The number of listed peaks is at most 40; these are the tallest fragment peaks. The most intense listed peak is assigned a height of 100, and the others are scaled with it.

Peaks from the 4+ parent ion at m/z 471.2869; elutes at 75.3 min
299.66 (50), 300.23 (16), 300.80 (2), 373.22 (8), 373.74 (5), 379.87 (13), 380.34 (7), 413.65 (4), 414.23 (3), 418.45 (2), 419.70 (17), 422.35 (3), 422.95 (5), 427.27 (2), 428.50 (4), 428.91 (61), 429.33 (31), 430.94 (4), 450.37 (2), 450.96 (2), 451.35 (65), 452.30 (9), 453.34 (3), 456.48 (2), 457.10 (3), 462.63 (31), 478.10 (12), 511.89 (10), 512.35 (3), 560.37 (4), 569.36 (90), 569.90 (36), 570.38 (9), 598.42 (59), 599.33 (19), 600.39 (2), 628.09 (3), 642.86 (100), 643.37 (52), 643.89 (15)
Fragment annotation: 451.35: y1 +K(+304.21); 598.42: y2 +F; 299.66: y2(2+); 430.94: y4(2+) +DF; 418.45: b1 +(+304.21)-I; 511.89: b4(2+) +GDK(+304.21); 569.36: b5(2+) +D; 642.86: b6(2+) +F; 452.30: y1 isotope; 599.33: y2 isotope
Possible identities:
* (+304.21)-IGDK(+304.21)DFFK(+304.21) (99%)
Chemical formula: C70[13C]21H143N13[15N]6O22
Calculated mass: 1881.1182 Da
Mass error: +0.2 ppm
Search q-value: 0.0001
From protein: Aminopeptidase N (KY5_5634, A0A291QGC1)
Location: 409-416
Precursor neutral mass: 1881.118 Da
Order not fixed by the main ion series: G2-K4

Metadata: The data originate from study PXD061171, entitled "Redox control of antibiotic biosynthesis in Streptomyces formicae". Sample source (organism): Streptomyces formicae. Sample details: material: whole-cell biomass; medium: SFM agar; time: 5 days growth. Digestion: trypsin. Measured on Orbitrap Eclipse (CID). Expect fragment mass errors of up to 0.5 m/z.